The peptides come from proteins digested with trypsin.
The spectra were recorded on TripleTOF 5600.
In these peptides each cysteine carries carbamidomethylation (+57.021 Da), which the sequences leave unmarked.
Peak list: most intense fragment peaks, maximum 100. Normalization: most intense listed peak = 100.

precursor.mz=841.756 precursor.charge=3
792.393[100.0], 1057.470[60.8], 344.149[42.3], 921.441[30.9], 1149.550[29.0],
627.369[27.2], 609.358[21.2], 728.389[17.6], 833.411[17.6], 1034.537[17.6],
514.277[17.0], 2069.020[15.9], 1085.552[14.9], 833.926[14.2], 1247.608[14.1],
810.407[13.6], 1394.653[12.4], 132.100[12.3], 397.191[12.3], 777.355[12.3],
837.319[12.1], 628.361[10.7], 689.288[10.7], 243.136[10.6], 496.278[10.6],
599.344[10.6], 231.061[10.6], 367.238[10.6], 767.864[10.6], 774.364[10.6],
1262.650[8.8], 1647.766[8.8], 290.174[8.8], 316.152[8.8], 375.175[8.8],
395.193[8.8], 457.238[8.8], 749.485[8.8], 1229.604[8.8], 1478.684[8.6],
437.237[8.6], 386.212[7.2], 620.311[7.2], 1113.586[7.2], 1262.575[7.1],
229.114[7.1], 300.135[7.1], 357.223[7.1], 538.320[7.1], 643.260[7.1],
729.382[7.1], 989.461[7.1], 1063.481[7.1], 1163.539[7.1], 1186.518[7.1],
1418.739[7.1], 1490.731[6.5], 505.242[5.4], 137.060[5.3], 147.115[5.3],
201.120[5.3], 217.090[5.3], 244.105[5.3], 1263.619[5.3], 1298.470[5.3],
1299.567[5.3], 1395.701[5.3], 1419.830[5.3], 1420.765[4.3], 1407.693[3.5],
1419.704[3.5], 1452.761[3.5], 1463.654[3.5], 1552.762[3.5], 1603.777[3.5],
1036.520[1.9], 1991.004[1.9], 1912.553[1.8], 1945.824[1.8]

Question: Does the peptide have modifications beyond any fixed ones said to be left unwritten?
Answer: Yes, it bears oxidation on M22.

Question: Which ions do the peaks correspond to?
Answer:
* 147.12 = y1
* 395.19 = y3
* 792.39 = y7
* 921.44 = y8
* 1034.54 = y9
* 1149.55 = y10
* 1262.65 = y11
* 1418.74 = y13
* 231.06 = b2
* 344.15 = b3
* 457.24 = b4
* 620.31 = b5
* 1085.55 = y10-CH4SO
* 316.15 = a3

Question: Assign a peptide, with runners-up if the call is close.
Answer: DDLIYVASEVGVLDIEPSNVTM(ox)K (0.99)